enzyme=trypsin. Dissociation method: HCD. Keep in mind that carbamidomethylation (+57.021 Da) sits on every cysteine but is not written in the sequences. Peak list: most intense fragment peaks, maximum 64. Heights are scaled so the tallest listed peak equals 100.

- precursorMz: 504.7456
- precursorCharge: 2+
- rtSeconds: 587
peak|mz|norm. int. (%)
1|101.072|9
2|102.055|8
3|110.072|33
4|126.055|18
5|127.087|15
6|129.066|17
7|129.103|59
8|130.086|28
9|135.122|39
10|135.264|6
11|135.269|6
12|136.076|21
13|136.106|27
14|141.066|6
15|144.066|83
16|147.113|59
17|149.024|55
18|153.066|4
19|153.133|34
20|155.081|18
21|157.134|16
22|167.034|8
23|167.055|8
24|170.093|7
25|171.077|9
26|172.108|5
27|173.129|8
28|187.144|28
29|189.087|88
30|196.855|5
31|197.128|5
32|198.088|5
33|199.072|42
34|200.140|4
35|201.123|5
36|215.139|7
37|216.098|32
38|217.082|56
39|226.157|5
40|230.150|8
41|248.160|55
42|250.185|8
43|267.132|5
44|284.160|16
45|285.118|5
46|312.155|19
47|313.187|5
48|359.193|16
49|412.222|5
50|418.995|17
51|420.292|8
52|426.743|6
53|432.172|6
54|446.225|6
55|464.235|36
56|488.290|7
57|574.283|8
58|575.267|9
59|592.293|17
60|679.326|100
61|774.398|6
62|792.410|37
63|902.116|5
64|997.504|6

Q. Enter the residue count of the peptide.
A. It contains 9 residues.

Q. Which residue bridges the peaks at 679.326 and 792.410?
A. Observed 113.084, residue mass 113.084, matched to leucine or isoleucine (L/I).

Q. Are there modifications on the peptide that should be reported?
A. No, nothing to report.

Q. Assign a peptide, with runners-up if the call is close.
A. DTLSQSETK
P(correct): 99%

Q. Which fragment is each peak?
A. y6 at 679.326, a2 at 189.087, y1 at 147.113, y1-H2O at 129.103, b2 at 217.082, y2 at 248.160, b2-H2O at 199.072, y7 at 792.410, y4 at 464.235, int. SQ at 216.098, y1-NH3 at 130.086, int. TL-CO at 187.144, b3-H2O at 312.155, y5 at 592.293, y3-H2O at 359.193, imm. Q at 101.072, y5-NH3 at 575.267, imm. E at 102.055, y5-H2O at 574.283, int. LS-CO at 173.129, y2-H2O at 230.150, int. TL at 215.139, y7-H2O at 774.398, int. SQSE at 432.172, y4-H2O at 446.225, int. SQ-H2O at 198.088, int. TL-H2O at 197.128, int. LS at 201.123

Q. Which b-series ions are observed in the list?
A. b2.

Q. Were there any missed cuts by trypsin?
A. Zero.